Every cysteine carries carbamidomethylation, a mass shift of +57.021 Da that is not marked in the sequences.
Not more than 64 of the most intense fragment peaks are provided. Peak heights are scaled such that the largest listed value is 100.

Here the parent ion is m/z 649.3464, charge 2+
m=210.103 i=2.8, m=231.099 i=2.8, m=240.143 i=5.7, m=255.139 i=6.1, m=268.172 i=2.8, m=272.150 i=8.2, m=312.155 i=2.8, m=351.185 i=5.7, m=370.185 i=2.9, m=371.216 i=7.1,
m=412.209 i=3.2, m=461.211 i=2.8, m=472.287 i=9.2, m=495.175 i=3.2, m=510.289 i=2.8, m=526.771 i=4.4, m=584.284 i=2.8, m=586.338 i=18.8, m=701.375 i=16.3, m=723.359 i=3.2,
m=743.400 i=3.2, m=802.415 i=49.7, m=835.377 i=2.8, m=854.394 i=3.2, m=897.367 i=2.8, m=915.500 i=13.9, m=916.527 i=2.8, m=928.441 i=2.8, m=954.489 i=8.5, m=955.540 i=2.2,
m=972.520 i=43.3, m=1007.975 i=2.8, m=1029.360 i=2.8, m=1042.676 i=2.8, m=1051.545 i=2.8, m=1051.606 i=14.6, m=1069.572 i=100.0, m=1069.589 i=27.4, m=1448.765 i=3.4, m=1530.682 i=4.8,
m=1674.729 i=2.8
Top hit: DIPGLTDNTVPR (0.99)
Formula: C55H92N16O20 | Calculated monoisotopic mass: 1296.6674 Da | Bond coverage: 7 of 11 | Observed mass: 1296.678 Da | Stretches of unproven order: D1-I2, T9-R12
Explained peaks: 472.287 -> y4, 586.338 -> y5, 701.375 -> y6, 351.185 -> y6 2+, 802.415 -> y7, 915.500 -> y8, 972.520 -> y9, 1069.572 -> y10, 526.771 -> y10-NH3 2+

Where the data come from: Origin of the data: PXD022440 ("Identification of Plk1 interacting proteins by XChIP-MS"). Sample organism: Xenopus laevis. The digestion used trypsin. Spectrometer: TripleTOF 4600.